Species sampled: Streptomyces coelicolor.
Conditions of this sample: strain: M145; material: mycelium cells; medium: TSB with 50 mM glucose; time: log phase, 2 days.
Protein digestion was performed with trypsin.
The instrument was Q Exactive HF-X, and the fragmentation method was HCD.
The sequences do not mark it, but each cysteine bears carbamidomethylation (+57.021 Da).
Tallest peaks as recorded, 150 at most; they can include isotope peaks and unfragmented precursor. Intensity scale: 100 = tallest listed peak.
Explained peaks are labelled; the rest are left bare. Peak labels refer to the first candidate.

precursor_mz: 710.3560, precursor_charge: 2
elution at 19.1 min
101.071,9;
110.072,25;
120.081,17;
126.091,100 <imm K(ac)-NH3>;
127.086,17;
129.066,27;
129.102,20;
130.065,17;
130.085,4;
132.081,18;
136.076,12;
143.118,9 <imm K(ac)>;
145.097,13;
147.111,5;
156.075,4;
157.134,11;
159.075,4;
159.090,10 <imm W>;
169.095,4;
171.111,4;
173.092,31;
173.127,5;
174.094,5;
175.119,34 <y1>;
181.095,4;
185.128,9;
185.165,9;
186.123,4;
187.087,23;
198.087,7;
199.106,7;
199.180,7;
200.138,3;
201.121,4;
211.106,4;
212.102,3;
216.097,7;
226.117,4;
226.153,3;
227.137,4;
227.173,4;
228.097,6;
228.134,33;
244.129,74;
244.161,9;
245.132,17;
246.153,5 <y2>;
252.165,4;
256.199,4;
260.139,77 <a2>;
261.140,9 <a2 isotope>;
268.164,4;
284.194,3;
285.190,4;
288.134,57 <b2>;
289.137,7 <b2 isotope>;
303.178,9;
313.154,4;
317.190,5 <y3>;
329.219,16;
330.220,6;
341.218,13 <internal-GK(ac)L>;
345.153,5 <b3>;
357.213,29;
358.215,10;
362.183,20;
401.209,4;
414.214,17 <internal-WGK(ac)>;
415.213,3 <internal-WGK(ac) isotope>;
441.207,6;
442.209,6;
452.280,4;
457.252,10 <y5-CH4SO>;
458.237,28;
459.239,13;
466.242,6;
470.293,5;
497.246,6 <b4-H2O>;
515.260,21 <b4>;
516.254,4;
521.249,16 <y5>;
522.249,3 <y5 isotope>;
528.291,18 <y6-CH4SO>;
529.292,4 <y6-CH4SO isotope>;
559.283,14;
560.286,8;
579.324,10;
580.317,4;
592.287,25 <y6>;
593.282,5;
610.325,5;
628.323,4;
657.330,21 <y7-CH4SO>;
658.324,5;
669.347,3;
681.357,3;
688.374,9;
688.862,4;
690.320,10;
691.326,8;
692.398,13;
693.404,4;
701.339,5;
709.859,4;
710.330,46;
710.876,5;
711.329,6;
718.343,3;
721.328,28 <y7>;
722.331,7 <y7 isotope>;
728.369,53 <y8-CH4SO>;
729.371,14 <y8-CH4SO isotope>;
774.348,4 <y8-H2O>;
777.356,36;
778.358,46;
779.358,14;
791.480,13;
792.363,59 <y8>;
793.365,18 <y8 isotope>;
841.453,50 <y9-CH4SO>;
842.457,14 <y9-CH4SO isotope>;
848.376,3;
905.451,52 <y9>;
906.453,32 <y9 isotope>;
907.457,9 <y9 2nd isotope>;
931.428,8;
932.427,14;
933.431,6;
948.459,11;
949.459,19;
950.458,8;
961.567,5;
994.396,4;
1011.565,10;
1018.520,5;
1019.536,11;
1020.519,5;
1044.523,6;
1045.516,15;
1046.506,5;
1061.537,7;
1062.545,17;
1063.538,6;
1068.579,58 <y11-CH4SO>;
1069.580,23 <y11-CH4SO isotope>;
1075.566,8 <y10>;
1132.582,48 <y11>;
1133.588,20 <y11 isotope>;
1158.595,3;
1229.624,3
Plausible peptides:
1. TWGK(ac)LAEAGM(ox)AAR, probability 99%
Mods: acetylation on K4 and oxidation on M10; Molecular formula: C61H98N18O19S; Calculated mass: 1418.6976 Da; Cleavages seen: 10 of 12; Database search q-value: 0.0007; Source protein: Fructose-bisphosphate aldolase (fba, Q9X8R6); Organism: Streptomyces coelicolor